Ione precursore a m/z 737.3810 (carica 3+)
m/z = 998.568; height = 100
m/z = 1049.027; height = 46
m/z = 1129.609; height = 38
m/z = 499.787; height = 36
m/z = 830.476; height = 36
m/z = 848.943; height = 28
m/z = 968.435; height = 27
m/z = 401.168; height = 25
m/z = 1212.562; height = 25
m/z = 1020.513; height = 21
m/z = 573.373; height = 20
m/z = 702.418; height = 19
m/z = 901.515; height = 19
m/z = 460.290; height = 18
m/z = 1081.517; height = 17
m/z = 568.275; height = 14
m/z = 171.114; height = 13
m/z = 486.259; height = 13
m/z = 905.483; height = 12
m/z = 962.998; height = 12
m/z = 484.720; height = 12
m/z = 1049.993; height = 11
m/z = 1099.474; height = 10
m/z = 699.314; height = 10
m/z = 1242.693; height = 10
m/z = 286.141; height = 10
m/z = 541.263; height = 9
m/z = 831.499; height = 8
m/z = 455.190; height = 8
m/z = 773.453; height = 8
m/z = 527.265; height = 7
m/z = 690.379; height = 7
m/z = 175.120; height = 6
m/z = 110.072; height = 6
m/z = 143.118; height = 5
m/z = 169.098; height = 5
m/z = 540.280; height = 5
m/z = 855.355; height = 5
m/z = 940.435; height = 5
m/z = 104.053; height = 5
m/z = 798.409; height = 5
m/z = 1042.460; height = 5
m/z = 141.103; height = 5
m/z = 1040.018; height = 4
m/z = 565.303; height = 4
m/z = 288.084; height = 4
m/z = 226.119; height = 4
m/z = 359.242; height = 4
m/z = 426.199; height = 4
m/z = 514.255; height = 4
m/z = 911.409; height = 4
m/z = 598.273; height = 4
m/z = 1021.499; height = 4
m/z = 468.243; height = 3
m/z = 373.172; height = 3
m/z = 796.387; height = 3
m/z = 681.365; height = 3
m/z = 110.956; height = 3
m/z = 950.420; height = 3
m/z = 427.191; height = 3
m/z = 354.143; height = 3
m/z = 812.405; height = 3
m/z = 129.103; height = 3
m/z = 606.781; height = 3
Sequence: LGDDITTDHIMPAGAEITALR (0.99)
PTMs: none | Monoisotopic mass: 2209.1049 Da | Precursor mass error: +7.4 ppm | Matched intensity: 85% | Bonds covered: 17 of 20 | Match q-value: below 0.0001 | Source protein: Aconitate hydratase A (DVU_1064, Q72D65) | Taxon: Nitratidesulfovibrio vulgaris | Observed mass: 2209.121 Da | Residues whose order the peaks leave open: T6-D8, A19-L20
Labelled peaks:
ion	m/z
Imm-M	104.053
Imm-H	110.072
int. PA-CO	141.103
a2	143.118
int. PA	169.098
b2	171.114
y1	175.120
int. PAG	226.119
b3	286.141
int. GDD	288.084
int. TDH	354.143
y3	359.242
a4	373.172
b4	401.168
int. PAGAE	426.199
int. TTDH	455.190
y4	460.290
b9++	484.720
a5	486.259
y10++	499.787
b5	514.255
b10++	541.263
y11++	565.303
y5	573.373
b11++	606.781
y13++	690.379
y6	702.418
y7	773.453
y8	830.476
y16++	848.943
y9	901.515
y17++	905.483
a9	940.435
b9-H2O	950.420
y18++	962.998
b9	968.435
y10	998.568
y19++	1020.513
y20-H2O++	1040.018
y20++	1049.027
b10	1081.517
y11	1129.609
b11	1212.562
y12	1242.693

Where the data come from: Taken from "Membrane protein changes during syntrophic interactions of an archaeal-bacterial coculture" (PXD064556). Species in the dataset: Nitratidesulfovibrio vulgaris str. Hildenborough and Methanococcus maripaludis S2. Sample details: material: whole cells; medium: CCMA medium, anaerobic, 37 °C; time: stationary phase. Digest: trypsin. Instrument: Orbitrap Exploris 480; fragmentation: HCD.